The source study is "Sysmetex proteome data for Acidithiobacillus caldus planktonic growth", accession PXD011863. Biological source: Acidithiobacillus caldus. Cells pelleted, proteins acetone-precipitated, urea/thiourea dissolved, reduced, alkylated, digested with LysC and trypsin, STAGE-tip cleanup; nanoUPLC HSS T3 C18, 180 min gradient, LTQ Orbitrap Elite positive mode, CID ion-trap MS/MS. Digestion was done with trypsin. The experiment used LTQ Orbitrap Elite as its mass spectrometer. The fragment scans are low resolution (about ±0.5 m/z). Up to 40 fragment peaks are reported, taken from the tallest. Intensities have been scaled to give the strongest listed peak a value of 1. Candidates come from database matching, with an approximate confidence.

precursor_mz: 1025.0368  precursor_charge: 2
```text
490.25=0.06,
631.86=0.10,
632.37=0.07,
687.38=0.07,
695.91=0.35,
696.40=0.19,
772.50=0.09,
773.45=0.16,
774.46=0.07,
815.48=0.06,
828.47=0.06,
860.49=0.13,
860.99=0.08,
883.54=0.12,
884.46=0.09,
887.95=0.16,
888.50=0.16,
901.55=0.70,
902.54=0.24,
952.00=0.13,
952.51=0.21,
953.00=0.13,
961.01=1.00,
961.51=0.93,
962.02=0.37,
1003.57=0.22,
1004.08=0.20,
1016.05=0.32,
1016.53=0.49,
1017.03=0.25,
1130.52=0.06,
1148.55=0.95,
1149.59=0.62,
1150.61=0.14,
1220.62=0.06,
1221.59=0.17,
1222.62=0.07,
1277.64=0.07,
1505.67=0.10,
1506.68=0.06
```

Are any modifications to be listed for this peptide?
None to report.

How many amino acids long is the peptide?
A total of 17 residues.

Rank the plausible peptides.
LSETLDRAFDEEVIRQK
Estimated confidence: confident

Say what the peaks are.
- 695.91: y11^2
- 772.50: y6
- 815.48: b7
- 860.49: y14^2
- 883.54: y7-H2O
- 887.95: b15^2
- 901.55: y7
- 902.54: y7 iso1
- 952.00: b16^2
- 1016.05: precursor-H2O^2
- 1016.53: y8
- 1130.52: b10-H2O
- 1148.55: b10
- 1149.59: b10 iso1
- 1277.64: b11
- 1505.67: b13 or y12

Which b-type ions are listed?
b7, b10, b11, b15 and b16.

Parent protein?
Uncharacterized protein (BAE27_03725, A0A1E7YPW4), residues 93 to 109.